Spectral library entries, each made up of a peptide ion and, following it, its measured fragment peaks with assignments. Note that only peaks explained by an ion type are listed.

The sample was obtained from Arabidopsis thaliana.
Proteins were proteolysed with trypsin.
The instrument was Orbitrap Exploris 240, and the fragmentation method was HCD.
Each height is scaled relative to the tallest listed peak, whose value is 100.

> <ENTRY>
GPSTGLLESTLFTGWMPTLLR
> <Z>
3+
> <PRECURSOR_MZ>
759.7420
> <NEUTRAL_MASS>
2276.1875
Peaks
120.081 → 97 = imm. F
127.087 → 9 = a2
155.082 → 5 = b2
159.076 → 5 = internal TG
159.092 → 89 = imm. W
175.119 → 20 = y1
197.130 → 6 = internal TL-H2O
199.109 → 6 = internal PT
215.140 → 6 = internal TL
244.109 → 11 = internal GW
300.198 → 22 = y5²⁺
345.159 → 8 = internal TGW
502.332 → 8 = y4
599.390 → 100 = y5
730.434 → 40 = y6
916.508 → 18 = y7
925.474 → 8 = b10-H2O
973.530 → 35 = y8
1038.540 → 10 = b11-H2O
1056.552 → 10 = b11
1074.580 → 22 = y9
1204.623 → 6 = y10-NH3
1221.651 → 8 = y10
END
ID confidence: 0.99

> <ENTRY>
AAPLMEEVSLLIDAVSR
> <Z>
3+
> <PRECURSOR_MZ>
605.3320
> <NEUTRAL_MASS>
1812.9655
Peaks
115.087 → 23 = a2
143.082 → 17 = b2
173.130 → 8 = internal SL-CO
175.120 → 10 = y1
183.151 → 11 = internal PL-CO
187.071 → 4 = internal DA
199.181 → 17 = internal LL-CO
201.125 → 8 = internal SL
211.145 → 14 = internal PL
227.176 → 7 = internal LL
229.120 → 7 = internal EV
240.136 → 5 = b3
245.125 → 9 = y2-NH3
259.095 → 4 = internal EE
262.152 → 14 = y2
342.188 → 7 = internal PLM
361.221 → 14 = y3
390.134 → 6 = internal MEE
432.257 → 44 = y4
471.229 → 8 = internal PLME
484.258 → 5 = b5
547.284 → 100 = y5
600.270 → 25 = internal PLMEE
660.370 → 92 = y6
699.341 → 11 = internal PLMEEV
742.341 → 8 = b7
773.456 → 44 = y7
886.550 → 8 = y8
910.443 → 9 = b9-H2O
973.570 → 12 = y9
1461.747 → 5 = y13
END
ID confidence: 0.99